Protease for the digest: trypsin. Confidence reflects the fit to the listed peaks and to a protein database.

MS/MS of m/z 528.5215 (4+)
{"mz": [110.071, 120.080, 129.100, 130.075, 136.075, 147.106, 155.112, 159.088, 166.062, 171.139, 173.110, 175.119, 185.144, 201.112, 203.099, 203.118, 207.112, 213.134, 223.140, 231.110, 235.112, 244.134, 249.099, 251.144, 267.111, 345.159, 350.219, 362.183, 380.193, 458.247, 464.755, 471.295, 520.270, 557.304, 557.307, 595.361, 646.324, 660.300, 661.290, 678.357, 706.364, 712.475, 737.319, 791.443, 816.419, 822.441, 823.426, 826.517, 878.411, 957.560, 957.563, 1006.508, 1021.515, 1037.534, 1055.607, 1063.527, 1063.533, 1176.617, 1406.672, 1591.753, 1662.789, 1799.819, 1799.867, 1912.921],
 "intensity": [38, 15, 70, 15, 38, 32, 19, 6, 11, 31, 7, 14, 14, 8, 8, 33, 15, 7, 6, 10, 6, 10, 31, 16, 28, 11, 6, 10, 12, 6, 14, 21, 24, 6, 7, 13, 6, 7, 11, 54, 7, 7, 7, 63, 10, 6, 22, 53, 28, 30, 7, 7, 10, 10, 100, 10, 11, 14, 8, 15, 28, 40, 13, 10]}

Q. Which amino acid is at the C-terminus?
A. K, lysine.

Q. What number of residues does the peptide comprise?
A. 20 residues long.

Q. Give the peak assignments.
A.
706.364 y6
878.411 y8
1006.508 y9
1063.527 y10
1176.617 y11
646.324 y12++
1406.672 y13
1591.753 y15
1662.789 y16
1799.819 y17
1912.921 y18
110.071 immonium H

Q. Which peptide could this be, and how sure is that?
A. VVIHAGQDDLGKGDTEESLK, probability 0.99

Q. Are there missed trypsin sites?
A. 1 missed, following K12.

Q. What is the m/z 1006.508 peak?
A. The identity of the m/z 1006.508 peak is y9: the last 9 residues (KGDTEESLK), charge 1+.

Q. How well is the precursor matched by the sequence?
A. Since the calculated m/z is 528.5208, the error works out to +1.3 ppm.